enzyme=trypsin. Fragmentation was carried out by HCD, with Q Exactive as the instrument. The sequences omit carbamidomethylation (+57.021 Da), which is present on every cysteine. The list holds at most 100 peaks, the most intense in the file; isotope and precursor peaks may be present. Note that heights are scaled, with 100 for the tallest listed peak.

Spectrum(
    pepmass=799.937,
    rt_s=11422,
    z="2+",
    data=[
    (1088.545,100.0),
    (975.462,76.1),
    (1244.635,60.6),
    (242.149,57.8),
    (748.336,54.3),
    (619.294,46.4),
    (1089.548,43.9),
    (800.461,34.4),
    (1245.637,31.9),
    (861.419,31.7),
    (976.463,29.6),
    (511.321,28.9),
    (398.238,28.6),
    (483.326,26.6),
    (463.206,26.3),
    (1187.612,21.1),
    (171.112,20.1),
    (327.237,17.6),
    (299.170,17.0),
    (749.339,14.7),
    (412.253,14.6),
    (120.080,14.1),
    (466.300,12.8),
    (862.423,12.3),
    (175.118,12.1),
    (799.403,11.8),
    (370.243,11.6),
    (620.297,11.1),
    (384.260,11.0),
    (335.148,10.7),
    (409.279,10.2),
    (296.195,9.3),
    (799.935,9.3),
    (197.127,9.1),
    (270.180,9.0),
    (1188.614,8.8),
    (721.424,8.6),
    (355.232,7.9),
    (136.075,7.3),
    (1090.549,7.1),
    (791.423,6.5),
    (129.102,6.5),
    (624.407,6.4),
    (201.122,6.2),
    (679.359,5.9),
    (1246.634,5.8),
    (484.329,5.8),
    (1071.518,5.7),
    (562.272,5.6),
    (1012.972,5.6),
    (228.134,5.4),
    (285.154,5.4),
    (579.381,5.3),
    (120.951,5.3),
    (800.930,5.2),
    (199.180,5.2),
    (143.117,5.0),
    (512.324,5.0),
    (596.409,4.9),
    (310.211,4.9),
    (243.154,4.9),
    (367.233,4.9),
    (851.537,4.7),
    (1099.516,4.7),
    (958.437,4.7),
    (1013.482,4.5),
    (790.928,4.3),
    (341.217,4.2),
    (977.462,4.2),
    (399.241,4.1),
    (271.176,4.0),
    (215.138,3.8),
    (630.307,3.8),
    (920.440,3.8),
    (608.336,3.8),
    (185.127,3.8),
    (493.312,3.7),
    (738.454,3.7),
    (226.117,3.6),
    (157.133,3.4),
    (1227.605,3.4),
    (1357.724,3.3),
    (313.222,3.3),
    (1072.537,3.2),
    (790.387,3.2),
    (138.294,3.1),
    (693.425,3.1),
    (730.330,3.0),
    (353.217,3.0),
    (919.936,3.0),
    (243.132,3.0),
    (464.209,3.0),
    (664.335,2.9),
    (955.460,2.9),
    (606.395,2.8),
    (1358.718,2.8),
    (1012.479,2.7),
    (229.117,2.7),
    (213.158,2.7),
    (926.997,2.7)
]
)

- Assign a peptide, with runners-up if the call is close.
  LGALGVLNLEGVQCR (secure, 99%)

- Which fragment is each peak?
  a2 143.117, internal-AL-28 157.133, b2 171.112, y1 175.118, internal-AL 185.127, internal-VL 213.158, internal-LE-28 215.138, internal-LN 228.134, b3 242.149, internal-LE 243.132, b3 13C 243.154, internal-LGV 270.180, internal-GVQ 285.154, internal-GALG 299.170, a4 327.237, y2 335.148, internal-LNL 341.217, b4 355.232, a5 384.260, b5 412.253, y3 463.206, y3 13C 464.209, a6 483.326, a6 13C 484.329, b6-18 493.312, b6 511.321, b6 13C 512.324, y4 562.272, a7 596.409, b7-18 606.395, y5 619.294, y5 13C 620.297, b7 624.407, y12^2 679.359, b8-17 721.424, y6-18 730.330, b8 738.454, y6 748.336, y6 13C 749.339, prec-18^2 790.928, prec-17^2 791.423, prec^2 799.935, b9 851.537, y7 861.419, y7 13C 862.423, y8-17 958.437, y8 975.462, y8 13C 976.463, y8 13C2 977.462, y9-17 1071.518, y9 1088.545, y9 13C 1089.548, y9 13C2 1090.549, y10 1187.612, y10 13C 1188.614, y11-17 1227.605, y11 1244.635, y11 13C 1245.637, y11 13C2 1246.634, y12 1357.724, y12 13C 1358.718

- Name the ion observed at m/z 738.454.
  The peak at m/z 738.454 belongs to b8, i.e. the first 8 residues (LGALGVLN), charge 1+.

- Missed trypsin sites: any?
  It has none.

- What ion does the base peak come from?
  The ion y9 accounts for m/z 1088.545: the last 9 residues (LNLEGVQCR), charge 1+.